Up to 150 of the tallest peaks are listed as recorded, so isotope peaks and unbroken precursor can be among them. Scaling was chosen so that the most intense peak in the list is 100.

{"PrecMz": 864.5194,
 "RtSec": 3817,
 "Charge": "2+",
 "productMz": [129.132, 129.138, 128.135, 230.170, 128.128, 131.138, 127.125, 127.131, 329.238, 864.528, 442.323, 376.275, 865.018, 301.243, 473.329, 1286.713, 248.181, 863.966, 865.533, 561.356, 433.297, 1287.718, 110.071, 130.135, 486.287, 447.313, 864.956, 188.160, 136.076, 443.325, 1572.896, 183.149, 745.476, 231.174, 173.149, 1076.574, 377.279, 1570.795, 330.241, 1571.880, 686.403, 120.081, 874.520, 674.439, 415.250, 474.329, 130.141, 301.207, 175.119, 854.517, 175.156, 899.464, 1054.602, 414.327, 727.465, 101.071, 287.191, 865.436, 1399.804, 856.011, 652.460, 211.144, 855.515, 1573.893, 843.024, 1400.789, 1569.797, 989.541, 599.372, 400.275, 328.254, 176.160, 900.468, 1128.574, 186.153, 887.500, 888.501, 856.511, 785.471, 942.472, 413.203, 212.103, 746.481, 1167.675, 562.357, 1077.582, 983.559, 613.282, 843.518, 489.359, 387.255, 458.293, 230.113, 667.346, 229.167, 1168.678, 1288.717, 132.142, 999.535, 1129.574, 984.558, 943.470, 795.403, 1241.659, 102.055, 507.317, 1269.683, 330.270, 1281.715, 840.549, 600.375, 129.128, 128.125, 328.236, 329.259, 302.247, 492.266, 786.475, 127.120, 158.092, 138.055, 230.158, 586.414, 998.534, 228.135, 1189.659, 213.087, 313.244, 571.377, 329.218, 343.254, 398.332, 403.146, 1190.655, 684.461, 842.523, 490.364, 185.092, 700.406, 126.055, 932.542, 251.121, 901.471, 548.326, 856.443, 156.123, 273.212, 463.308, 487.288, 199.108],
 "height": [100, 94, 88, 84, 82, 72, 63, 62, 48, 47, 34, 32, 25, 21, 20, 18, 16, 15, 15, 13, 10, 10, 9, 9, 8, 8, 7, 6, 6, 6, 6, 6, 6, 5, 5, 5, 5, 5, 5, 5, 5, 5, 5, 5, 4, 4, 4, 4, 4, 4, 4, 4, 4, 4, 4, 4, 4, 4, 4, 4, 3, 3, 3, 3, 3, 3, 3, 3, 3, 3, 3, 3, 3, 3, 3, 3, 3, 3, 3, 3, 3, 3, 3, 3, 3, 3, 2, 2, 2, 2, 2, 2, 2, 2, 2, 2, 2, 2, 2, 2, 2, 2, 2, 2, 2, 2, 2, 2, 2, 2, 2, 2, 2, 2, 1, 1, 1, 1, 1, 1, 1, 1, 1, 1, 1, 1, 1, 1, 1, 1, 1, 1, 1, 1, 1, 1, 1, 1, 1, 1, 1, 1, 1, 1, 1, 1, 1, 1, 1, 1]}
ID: (tmt)-VLPLSDEAINAK(tmt) - confident
Precursor error: +0.4 ppm; Backbone bonds with an ion: 11 of 11; Taxon: Oreochromis niloticus
Peaks accounted for: 376.275 (y1) | 447.313 (y2) | 561.356 (y3) | 674.439 (y4) | 745.476 (y5) | 874.520 (y6) | 989.541 (y7) | 1076.574 (y8) | 1189.659 (y9) | 1286.713 (y10) | 1399.804 (y11) | 700.406 (y11^2+) | 329.238 (b1) | 442.323 (b2) | 652.460 (b4) | 854.517 (b6) | 983.559 (b7) | 1054.602 (b8) | 1167.675 (b9) | 1281.715 (b10) | 1269.683 (y10-NH3) | 301.243 (a1) | 414.327 (a2) | 183.149 (int LP-CO) | 211.144 (int LP) | 228.135 (int IN) | 403.146 (int SDEA) | 413.203 (int PLSD) | 613.282 (int PLSDEA) | 102.055 (immonium E) | 230.170 (cleaved tag) | 127.120 (reporter ion) | 127.125 (reporter ion) | 127.131 (reporter ion) | 128.125 (reporter ion) | 128.128 (reporter ion) | 128.135 (reporter ion) | 129.128 (reporter ion) | 129.132 (reporter ion) | 129.138 (reporter ion) | 130.135 (reporter ion) | 130.141 (reporter ion) | 131.138 (reporter ion) | 132.142 (reporter ion iso1) | 231.174 (cleaved tag iso1) | 302.247 (a1 iso1) | 330.241 (b1 iso1) | 377.279 (y1 iso1) | 443.325 (b2 iso1) | 562.357 (y3 iso1) | 746.481 (y5 iso1) | 855.515 (b6 iso1) | 856.511 (b6 iso2) | 984.558 (b7 iso1) | 1077.582 (y8 iso1) | 1168.678 (b9 iso1) | 1190.655 (y9 iso1) | 1287.718 (y10 iso1) | 1288.717 (y10 iso2)

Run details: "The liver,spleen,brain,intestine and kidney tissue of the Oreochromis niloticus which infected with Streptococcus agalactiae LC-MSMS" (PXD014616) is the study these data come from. Source species: Oreochromis niloticus niloticus. The enzyme used for digestion was trypsin. Mass spectrometer Q Exactive, fragmentation HCD.